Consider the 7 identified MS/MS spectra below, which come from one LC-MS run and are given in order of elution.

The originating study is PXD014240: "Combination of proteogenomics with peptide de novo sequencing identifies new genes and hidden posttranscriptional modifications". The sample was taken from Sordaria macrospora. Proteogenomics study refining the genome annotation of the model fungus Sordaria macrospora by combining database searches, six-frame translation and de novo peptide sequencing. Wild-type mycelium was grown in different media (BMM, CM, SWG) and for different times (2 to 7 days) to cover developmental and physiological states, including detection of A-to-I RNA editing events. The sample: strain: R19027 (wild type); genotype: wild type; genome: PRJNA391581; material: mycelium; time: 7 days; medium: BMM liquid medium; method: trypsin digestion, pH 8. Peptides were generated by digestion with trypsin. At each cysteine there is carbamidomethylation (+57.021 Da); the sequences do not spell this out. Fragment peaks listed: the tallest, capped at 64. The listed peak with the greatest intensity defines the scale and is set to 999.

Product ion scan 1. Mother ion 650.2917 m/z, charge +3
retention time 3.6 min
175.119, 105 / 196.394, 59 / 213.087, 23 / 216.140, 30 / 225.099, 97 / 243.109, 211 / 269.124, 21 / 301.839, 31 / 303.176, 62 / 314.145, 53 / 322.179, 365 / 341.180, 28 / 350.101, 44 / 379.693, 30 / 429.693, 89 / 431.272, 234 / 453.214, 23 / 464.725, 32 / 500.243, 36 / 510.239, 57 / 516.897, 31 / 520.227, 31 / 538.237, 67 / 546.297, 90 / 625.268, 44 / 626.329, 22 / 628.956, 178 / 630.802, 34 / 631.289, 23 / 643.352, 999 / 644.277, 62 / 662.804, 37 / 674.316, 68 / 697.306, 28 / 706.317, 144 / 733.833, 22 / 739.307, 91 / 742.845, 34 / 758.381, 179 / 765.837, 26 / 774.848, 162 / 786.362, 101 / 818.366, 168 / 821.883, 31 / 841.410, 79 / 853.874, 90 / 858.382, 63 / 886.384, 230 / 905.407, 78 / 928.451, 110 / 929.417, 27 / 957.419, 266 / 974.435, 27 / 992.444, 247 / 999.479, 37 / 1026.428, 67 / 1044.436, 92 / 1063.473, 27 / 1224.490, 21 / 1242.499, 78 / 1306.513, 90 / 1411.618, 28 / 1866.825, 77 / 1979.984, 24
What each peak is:
ion	m/z
y1	175.12
int DP	213.09
y3++	216.14
b3-H2O	225.10
b3	243.11
y2	303.18
b4	314.15
y5++	322.18
int PDK	341.18
int SM(+15.99)D	350.10
y6++	379.69
y3	431.27
y7++	453.21
a6	510.24
b6-H2O	520.23
b6	538.24
y4	546.30
b7	625.27
y5-NH3	626.33
prec-CH4SO+++	628.96
y12-CH4SO++	630.80
y5	643.35
prec-H2O+++	644.28
y12++	662.80
y13-CH4SO++	674.32
y13-H2O++	697.31
y13++	706.32
b9	739.31
y14-CH4SO++	742.85
y6	758.38
y14-H2O++	765.84
y14++	774.85
y15-CH4SO++	786.36
y15++	818.37
y16-CH4SO++	821.88
y7-CH4SO	841.41
y16++	853.87
a10	858.38
b10	886.38
y7	905.41
y8-CH4SO	928.45
a11	929.42
b11	957.42
y8-H2O	974.44
y8	992.44
y9-CH4SO	999.48
b12-H2O	1026.43
b12	1044.44
y9	1063.47
b14	1306.51
y13	1411.62
Candidate: GGQASHSGGFASM(+15.99)DPDKQR
Confidence: 99%
Mods: oxidation on M13 | Calculated mass: 1947.8493 Da | Error: +2.0 ppm | Bond coverage: 15 of 18 | Species: Sordaria macrospora

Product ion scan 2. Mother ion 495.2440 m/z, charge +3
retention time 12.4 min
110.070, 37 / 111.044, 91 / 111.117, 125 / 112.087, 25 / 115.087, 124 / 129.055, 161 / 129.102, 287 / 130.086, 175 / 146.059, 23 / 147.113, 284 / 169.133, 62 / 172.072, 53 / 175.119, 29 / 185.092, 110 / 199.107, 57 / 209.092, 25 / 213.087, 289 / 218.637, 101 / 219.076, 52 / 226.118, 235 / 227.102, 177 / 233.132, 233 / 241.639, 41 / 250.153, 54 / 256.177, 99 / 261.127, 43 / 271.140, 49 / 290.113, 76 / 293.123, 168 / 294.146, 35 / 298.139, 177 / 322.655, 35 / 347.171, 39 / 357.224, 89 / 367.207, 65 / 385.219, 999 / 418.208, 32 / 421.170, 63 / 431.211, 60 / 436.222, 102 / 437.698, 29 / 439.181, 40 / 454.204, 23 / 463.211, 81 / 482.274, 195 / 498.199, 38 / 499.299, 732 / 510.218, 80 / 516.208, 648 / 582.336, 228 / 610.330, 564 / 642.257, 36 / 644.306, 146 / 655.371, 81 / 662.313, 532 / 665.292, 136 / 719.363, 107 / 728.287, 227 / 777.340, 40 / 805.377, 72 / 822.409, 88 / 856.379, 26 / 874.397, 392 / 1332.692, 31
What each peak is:
ion	m/z
R-NH3 immonium	112.09
y1-H2O	129.10
y1-NH3	130.09
y1	147.11
b4++	241.64
y5-H2O++	322.66
y7++	437.70
b4	482.27
int DEDR	516.21
a5	582.34
b5	610.33
y5-H2O	644.31
y5	662.31
int PDDEDR	728.29
y6	777.34
b7-NH3	805.38
b7	822.41
y7-H2O	856.38
y7	874.40
Candidate: QKPQQPDDEDRK
Confidence: 85%
Next best: other (prob. 15%)
Mods: none | Calculated mass: 1482.7063 Da | Error: +2.6 ppm | Bond coverage: 5 of 11 | Species: Sordaria macrospora

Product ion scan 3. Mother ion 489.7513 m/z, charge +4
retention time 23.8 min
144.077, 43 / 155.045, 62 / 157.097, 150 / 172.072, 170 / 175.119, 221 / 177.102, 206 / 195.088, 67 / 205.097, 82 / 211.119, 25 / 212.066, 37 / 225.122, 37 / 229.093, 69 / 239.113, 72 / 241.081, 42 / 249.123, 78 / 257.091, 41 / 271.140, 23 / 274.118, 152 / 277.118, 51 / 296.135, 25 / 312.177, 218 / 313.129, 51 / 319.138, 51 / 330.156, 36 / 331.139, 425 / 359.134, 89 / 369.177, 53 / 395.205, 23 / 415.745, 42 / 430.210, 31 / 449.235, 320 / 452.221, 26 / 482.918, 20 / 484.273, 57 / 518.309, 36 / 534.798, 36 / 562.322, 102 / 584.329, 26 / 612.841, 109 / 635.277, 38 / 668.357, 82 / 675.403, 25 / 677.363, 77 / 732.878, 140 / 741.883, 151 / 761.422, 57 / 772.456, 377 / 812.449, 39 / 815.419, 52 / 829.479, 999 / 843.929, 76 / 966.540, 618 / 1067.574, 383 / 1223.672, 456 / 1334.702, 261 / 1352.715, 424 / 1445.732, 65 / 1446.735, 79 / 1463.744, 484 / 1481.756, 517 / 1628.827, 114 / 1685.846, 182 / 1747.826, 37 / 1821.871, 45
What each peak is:
ion	m/z
int GN-CO	144.08
b2	157.10
int GN	172.07
y1	175.12
int GF-CO	177.10
int HG	195.09
int GF	205.10
int TH-CO	211.12
y3++	225.12
int GNG	229.09
int TH	239.11
int FE-CO	249.12
b3	271.14
int FE	277.12
int THG	296.14
y2	312.18
int NGF	319.14
int GVTH	395.21
y3	449.24
y4	562.32
y5	675.40
y6	772.46
y7-NH3	812.45
y7	829.48
y8	966.54
y9	1067.57
y11	1223.67
y12-H2O	1334.70
y12	1352.72
y13-H2O	1463.74
y13	1481.76
y14	1628.83
y15	1685.85
Candidate: VGNGFEEGVTHGPLIHHR
Confidence: 99%
Mods: none | Calculated mass: 1954.9762 Da | Error: -0.0 ppm | Bond coverage: 15 of 17 | Species: Sordaria macrospora

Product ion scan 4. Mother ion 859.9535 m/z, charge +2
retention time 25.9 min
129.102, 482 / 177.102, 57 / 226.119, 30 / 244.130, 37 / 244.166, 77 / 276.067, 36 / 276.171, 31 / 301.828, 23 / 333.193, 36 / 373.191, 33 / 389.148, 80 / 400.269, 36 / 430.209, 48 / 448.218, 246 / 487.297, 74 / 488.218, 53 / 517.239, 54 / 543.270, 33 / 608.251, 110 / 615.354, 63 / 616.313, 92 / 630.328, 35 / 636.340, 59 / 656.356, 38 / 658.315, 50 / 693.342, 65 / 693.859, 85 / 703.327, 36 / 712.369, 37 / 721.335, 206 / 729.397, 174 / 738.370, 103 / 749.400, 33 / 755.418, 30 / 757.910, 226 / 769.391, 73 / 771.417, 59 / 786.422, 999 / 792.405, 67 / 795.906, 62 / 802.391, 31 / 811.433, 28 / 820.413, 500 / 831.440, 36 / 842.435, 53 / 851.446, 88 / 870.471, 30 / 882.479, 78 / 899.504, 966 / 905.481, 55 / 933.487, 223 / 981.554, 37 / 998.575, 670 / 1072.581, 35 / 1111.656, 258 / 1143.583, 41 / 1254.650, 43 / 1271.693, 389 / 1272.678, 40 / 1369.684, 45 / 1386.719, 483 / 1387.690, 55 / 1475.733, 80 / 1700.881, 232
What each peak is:
ion	m/z
y1-H2O	129.10
a2	177.10
int KD	244.13
y2	244.17
int DC	276.07
int FK	276.17
b3	333.19
int CLV	373.19
int DCL	389.15
y3	400.27
b4-H2O	430.21
b4	448.22
y4	487.30
int DCLV	488.22
b5	608.25
y5	615.35
y11++	636.34
a6	693.34
y12++	693.86
b6-H2O	703.33
y6-NH3	712.37
b6	721.34
y6	729.40
b13++	738.37
y13-NH3++	749.40
y13++	757.91
y7-NH3	769.39
y7	786.42
a7	792.41
b7-H2O	802.39
b7	820.41
y14++	831.44
prec-NH3++	851.45
y8-NH3	882.48
y8	899.50
b8	933.49
y9-NH3	981.55
y9	998.58
y10	1111.66
y11-NH3	1254.65
y11	1271.69
y12-NH3	1369.68
y12	1386.72
b13	1475.73
Candidate: GFKDCLVIGNQSRPK
Confidence: 99%
Mods: only the fixed ones | Calculated mass: 1717.8934 Da | Error: -0.5 ppm | Bond coverage: 13 of 14 | Species: Sordaria macrospora

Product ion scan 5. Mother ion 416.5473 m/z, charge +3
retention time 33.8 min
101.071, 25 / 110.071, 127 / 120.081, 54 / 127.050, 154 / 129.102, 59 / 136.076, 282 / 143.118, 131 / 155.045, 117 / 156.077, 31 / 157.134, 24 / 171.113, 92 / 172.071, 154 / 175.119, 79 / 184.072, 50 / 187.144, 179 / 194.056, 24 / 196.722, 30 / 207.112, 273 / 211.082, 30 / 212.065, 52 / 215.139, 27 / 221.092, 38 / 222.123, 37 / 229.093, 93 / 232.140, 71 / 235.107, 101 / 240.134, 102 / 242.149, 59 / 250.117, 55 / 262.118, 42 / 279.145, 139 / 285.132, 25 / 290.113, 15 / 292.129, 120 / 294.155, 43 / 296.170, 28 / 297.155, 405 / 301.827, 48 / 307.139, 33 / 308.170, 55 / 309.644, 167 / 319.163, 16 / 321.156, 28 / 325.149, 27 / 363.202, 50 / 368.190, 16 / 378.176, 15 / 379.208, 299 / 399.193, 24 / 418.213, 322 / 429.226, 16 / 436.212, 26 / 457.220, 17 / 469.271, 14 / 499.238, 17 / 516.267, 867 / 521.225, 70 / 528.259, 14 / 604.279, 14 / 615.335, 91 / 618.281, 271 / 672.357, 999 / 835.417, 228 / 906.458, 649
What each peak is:
ion	m/z
H immonium	110.07
F immonium	120.08
Y immonium	136.08
int GL-CO	143.12
b2-NH3	155.05
int GL	171.11
b2	172.07
y1	175.12
int AY-CO	207.11
b3-H2O	211.08
b3-NH3	212.07
int YG	221.09
b3	229.09
y2	232.14
int AY	235.11
int GLA	242.15
int HF	285.13
int AYG	292.13
int GVH	294.16
y5++	308.17
b4-NH3	325.15
y3	379.21
y7++	418.21
int YGVH	457.22
y4-NH3	499.24
y4	516.27
b11-H2O++	528.26
y5	615.34
y6	672.36
y7	835.42
y8	906.46
Candidate: GNGLAYGVHFGR
Confidence: 99%
Mods: none | Calculated mass: 1246.6207 Da | Error: -0.5 ppm | Bond coverage: 10 of 11 | Species: Sordaria macrospora

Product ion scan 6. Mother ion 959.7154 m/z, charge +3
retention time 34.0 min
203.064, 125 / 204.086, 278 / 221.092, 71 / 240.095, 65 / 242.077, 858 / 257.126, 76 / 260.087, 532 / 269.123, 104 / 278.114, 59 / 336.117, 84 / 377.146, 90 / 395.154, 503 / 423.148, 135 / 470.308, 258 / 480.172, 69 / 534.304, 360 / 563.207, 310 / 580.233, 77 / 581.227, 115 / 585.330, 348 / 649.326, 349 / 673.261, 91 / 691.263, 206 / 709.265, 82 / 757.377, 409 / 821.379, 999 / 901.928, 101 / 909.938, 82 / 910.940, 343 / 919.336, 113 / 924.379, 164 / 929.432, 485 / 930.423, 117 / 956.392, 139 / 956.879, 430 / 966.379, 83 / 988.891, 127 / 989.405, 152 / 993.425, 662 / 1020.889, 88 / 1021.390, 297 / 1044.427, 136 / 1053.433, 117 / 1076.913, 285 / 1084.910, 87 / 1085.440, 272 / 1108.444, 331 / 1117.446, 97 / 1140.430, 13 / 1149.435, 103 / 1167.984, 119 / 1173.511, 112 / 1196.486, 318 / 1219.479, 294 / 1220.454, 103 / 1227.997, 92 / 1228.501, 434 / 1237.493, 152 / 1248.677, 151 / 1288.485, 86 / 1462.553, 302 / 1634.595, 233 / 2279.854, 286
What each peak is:
ion	m/z
b2	203.06
int GY	221.09
b3-H2O	242.08
b3	260.09
int GYG	278.11
a4	395.15
b4	423.15
y4-CH4SO	470.31
b5	480.17
y4	534.30
b6-H2O	563.21
b6	581.23
y5-CH4SO	585.33
y5	649.33
b7-H2O	691.26
b7	709.27
y7-CH4SO	757.38
y7	821.38
y18-CH4SO++	924.38
y9-CH4SO	929.43
y18++	956.39
b9	966.38
y9	993.43
y19++	1020.89
y20++	1084.91
y10	1108.44
y21-NH3++	1140.43
b12-H2O	1149.44
y11-H2O	1219.48
y11-NH3	1220.45
y23++	1228.00
y11	1237.49
y21-NH3	2279.85
Candidate: DSGYGTQQEGGSSRDDEDGDGDDVLM(+15.99)R
Confidence: 99%
Mods: oxidation on M26 | Calculated mass: 2876.1275 Da | Error: -1.1 ppm | Bond coverage: 14 of 26 | Species: Sordaria macrospora

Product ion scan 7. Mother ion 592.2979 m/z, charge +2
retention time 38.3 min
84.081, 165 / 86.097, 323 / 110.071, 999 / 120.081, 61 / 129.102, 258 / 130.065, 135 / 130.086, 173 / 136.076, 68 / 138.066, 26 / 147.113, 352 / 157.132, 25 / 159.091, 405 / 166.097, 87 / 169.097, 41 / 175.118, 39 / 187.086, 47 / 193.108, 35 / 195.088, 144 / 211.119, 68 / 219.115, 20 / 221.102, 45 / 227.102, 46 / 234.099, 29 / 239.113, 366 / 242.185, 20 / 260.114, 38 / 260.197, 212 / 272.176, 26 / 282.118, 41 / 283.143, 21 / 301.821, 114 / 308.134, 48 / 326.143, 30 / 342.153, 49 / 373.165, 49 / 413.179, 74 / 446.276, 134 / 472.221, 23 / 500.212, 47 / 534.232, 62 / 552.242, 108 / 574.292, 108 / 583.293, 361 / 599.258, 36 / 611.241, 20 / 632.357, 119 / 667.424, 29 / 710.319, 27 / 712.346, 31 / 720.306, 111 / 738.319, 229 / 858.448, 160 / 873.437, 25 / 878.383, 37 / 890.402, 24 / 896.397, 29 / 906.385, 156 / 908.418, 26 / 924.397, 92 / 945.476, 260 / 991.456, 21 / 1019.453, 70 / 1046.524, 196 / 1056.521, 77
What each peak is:
ion	m/z
K-NH3 immonium	84.08
L/I immonium	86.10
H immonium	110.07
y1-H2O	129.10
y1-NH3	130.09
y1	147.11
W immonium	159.09
a2	211.12
b2-H2O	221.10
int PE	227.10
b2	239.11
y2-H2O	242.19
y2	260.20
b3-H2O	308.13
b3	326.14
int WW	373.17
int PEW	413.18
y3	446.28
int SPEW	500.21
b5-H2O	534.23
b5	552.24
prec-H2O++	583.29
int PEWW	599.26
y4	632.36
a6	710.32
int PEWWL	712.35
b6-H2O	720.31
b6	738.32
y6	858.45
a7	896.40
b7-H2O	906.39
b7	924.40
y7	945.48
y8	1046.52
Candidate: HTSPEWWLK
Confidence: 99%
Mods: none | Calculated mass: 1182.5822 Da | Error: -0.8 ppm | Bond coverage: 7 of 8 | Species: Sordaria macrospora